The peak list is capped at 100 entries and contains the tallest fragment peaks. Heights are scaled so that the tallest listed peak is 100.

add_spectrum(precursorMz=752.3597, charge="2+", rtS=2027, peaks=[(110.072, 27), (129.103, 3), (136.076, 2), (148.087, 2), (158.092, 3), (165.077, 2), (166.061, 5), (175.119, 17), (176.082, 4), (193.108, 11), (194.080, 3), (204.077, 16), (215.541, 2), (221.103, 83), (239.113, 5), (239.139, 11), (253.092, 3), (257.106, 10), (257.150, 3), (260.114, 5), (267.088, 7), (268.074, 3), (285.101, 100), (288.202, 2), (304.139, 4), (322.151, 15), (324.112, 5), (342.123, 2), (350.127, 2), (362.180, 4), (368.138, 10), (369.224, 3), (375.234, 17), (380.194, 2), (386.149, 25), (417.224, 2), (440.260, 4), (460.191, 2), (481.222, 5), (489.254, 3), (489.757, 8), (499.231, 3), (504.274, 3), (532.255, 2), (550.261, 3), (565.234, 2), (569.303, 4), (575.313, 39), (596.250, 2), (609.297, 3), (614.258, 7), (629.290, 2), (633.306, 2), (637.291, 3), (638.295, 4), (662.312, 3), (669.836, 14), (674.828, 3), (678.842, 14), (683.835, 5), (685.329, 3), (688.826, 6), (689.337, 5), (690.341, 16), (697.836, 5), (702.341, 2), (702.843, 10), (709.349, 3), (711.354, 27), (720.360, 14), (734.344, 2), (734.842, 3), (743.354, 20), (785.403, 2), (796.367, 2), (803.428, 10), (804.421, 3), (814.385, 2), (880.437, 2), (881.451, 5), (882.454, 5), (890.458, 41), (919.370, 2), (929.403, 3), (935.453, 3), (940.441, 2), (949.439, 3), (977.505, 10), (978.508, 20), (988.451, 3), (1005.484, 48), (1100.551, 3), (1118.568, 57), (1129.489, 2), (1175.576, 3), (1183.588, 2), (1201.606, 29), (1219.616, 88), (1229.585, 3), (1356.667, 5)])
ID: M(+15.99)HTLDSLDAESLR
Assignment confidence: 99%
Modified residues: oxidation on M1; Calculated monoisotopic mass: 1502.7035 Da; Matched intensity: 73%; Bond coverage: 12 of 12; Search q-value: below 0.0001; Protein match: Large ribosomal subunit protein bL19 (rplS, Q0RDP5); Taxon: Frankia alni; Observed mass: 1502.705 Da; Residues the ladder does not order: none
Identified fragments:
* 175.12 = y1+
* 288.20 = y2+
* 375.23 = y3+
* 504.27 = y4+
* 575.31 = y5+
* 690.34 = y6+
* 803.43 = y7+
* 890.46 = y8+
* 1005.48 = y9+
* 1118.57 = y10+
* 1219.62 = y11+
* 1356.67 = y12+
* 678.84 = y12++
* 285.10 = b2+
* 386.15 = b3+
* 499.23 = b4+
* 614.26 = b5+
* 929.40 = b8+
* 1129.49 = b10+
* 158.09 = y1-NH3+
* 988.45 = y9-NH3+
* 1100.55 = y10-H2O+
* 1201.61 = y11-H2O+
* 669.84 = y12-H2O++
* 221.10 = b2-CH4SO+
* 267.09 = b2-H2O+
* 322.15 = b3-CH4SO+
* 368.14 = b3-H2O+
* 481.22 = b4-H2O+
* 550.26 = b5-CH4SO+
* 596.25 = b5-H2O+
* 637.29 = b6-CH4SO+
* 796.37 = b7-H2O+
* 257.11 = a2+
* 720.36 = precursor-CH4SO++
* 743.35 = precursor-H2O++
* 239.11 = HT internal
* 110.07 = immonium H

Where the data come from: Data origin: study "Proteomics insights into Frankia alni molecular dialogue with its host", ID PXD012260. The biological source of the sample is Frankia alni ACN14a. Experimental condition: strain: ACN14a. Protease for the digest: trypsin. Run on Q Exactive.